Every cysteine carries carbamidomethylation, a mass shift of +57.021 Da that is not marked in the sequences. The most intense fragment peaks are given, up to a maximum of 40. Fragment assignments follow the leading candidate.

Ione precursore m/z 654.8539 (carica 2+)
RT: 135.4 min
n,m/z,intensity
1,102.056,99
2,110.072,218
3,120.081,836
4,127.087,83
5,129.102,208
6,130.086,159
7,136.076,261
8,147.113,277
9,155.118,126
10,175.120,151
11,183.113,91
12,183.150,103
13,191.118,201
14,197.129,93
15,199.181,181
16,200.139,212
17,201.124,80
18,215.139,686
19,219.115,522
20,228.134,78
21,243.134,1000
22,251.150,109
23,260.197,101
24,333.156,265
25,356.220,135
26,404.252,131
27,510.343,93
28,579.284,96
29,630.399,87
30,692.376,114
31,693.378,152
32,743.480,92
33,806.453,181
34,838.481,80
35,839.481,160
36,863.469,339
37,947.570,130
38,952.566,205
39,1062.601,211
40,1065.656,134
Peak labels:
147.11: y1
260.20: y2
404.25: y4
806.45: y8
863.47: y9
219.12: b2
333.16: b3
129.10: y1-H2O
130.09: y1-NH3
191.12: a2
120.08: imm(F)
Shortlist:
1) FANIGASMLSGLK [confident]
Monoisotopic mass: 1307.6908 Da
Precursor error: +1.9 ppm
Protein match: Major facilitator superfamily (MFS) profile domain-containing protein (C46C2.2, Q18655)
Organism: Caenorhabditis elegans
Order not fixed by the main ion series: F1-A2, A6-L9, S10-G11

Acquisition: The study covers Caenorhabditis elegans and Homo sapiens. Protease: trypsin. MS/MS on Q Exactive HF, fragmentation by HCD.